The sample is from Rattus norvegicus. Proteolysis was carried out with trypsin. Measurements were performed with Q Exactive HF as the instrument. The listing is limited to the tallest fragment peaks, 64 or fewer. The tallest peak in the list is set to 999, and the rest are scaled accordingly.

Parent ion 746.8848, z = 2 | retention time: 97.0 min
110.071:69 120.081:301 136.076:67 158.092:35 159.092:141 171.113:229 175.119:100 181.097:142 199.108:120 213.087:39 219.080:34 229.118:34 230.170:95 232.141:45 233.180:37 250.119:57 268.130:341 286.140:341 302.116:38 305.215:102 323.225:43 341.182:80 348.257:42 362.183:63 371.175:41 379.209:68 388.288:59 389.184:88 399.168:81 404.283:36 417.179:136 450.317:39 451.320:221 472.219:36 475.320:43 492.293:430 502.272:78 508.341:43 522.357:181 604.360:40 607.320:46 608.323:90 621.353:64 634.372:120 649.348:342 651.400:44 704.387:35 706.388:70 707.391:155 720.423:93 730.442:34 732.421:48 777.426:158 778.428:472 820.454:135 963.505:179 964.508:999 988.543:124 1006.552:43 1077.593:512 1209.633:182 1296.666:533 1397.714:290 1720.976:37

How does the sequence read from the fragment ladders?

The precursor, m/z 746.8848 with charge state 2+, has neutral mass 1491.755 Da.

y ions, from the C-terminus, starting at water plus a proton (19.018):
y1 175.119: +156.101 = R
y2 232.141: +57.022 = G
y3 379.209: +147.068 = F
y4 492.293: +113.084 = L/I
y5 607.320: +115.027 = D
y6 706.388: +99.068 = V
y7 777.426: +71.038 = A
y8 963.505: +186.079 = W
From the final y ion to the whole peptide (MH+): 529.26 = unidentified residues

b ions read from the N-terminal end; the starting point is a proton (1.007):
b2 199.108: +198.101 = perhaps P + T (order unknown)
b3 286.140: +87.032 = S
b4 417.179: +131.039 = M

Across the two ladders, b 417.179 to the complement of y 963.505: 113.09 = L/I

What the steps support is [198.101]SMLWAVDLFGR; they leave the rest open. Each L may be isoleucine.

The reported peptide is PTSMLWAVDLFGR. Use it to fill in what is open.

198.101: PT, 198.100 by calculation
Calculated mass 1491.754 Da; observed 1491.755 Da.

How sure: 99%
Ions assigned: 120.081 [imm. F], 158.092 [y1-NH3+], 159.092 [imm. W], 171.113 [a2+], 175.119 [y1+], 181.097 [b2-H2O+], 199.108 [b2+], 232.141 [y2+], 268.130 [b3-H2O+], 286.140 [b3+], 362.183 [y3-NH3+], 379.209 [y3+], 389.184 [a4+], 399.168 [b4-H2O+], 417.179 [b4+], 472.219 [internal-WAVD], 492.293 [y4+], 607.320 [y5+], 706.388 [y6+], 777.426 [y7+], 963.505 [y8+]